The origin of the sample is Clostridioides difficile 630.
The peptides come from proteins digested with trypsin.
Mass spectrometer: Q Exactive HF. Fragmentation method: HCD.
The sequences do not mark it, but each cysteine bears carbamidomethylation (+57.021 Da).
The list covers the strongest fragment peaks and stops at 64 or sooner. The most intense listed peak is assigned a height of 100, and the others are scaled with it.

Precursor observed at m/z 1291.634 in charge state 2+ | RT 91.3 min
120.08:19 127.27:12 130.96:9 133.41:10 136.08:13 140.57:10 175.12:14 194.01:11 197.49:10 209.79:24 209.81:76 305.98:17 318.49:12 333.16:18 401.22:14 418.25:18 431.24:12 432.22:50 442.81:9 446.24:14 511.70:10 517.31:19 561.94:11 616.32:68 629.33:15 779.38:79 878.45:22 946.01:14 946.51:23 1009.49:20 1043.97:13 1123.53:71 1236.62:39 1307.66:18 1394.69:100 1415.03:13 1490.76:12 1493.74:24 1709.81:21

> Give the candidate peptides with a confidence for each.
IGGAFVQAESEVSAINMVYGGAGAGAR (0.99)

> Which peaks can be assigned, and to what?
120.08 = imm. F, 136.08 = imm. Y, 175.12 = y1, 333.16 = internal GGAF, 418.25 = a5, 431.24 = y5, 446.24 = b5, 616.32 = y8, 779.38 = y9, 878.45 = y10, 1009.49 = y11, 1123.53 = y12, 1236.62 = y13, 1307.66 = y14, 1394.69 = y15, 1493.74 = y16, 1709.81 = y18

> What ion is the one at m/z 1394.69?
m/z: 1394.69 | Ion: y15 | Description: the last 15 residues (SAINMVYGGAGAGAR), charge 1+

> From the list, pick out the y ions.
y1, y5, y8, y9, y10, y11, y12, y13, y14, y15, y16 and y18.